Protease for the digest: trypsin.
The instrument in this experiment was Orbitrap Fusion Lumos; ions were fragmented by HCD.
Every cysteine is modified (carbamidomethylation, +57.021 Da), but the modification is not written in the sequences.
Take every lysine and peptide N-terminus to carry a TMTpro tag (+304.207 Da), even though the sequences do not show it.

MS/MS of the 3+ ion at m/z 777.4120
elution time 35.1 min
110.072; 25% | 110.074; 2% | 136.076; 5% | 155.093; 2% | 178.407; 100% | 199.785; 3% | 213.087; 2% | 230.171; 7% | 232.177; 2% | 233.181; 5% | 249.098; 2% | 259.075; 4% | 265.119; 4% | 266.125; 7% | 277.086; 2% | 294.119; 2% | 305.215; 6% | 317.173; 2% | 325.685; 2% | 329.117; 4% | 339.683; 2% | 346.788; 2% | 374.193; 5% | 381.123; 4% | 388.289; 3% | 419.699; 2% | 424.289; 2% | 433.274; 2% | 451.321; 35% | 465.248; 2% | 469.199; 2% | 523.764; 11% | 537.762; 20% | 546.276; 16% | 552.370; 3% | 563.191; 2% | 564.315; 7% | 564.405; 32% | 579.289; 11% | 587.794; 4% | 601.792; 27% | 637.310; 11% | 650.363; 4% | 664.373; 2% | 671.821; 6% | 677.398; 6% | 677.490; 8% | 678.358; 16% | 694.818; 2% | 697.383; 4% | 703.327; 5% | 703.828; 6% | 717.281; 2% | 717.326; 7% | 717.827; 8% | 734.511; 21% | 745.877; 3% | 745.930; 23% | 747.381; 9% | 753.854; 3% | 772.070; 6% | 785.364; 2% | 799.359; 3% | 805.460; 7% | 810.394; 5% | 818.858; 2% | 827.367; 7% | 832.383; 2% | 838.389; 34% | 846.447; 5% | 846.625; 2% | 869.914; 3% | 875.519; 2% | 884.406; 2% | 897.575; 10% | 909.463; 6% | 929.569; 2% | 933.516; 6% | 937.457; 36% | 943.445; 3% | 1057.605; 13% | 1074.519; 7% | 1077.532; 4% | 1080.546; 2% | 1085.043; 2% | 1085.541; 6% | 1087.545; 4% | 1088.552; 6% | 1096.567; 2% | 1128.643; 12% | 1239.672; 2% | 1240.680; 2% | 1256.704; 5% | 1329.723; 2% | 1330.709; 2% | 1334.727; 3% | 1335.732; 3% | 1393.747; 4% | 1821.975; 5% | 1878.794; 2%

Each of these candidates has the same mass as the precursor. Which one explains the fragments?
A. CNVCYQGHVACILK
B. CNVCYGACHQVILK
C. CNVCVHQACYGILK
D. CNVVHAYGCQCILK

C, sequence CNVCVHQACYGILK. Counting the matched b and y ions gives 8 for A, 8 for B, 20 for C and 7 for D.

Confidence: 90%
Interpreted peaks:
110.072  immonium H
136.076  immonium Y
266.125  int. HQ
305.215  tag ion
381.123  int. CYG
451.321  y1
465.248  b1
537.762  b6(2+)
564.405  y2
579.289  b2
601.792  b7(2+)
637.310  b8(2+)
650.363  a3
677.490  y3
678.358  b3
697.383  y9(2+)
717.326  b9(2+)
717.827  b9(2+) M+1
734.511  y4
810.394  a4
818.858  b11-NH3(2+)
827.367  b11(2+)
838.389  b4
897.575  y5
909.463  a5
937.457  b5
1057.605  y6
1074.519  b6
1128.643  y7
1239.672  y8-NH3
1240.680  y8-NH3 M+1
1256.704  y8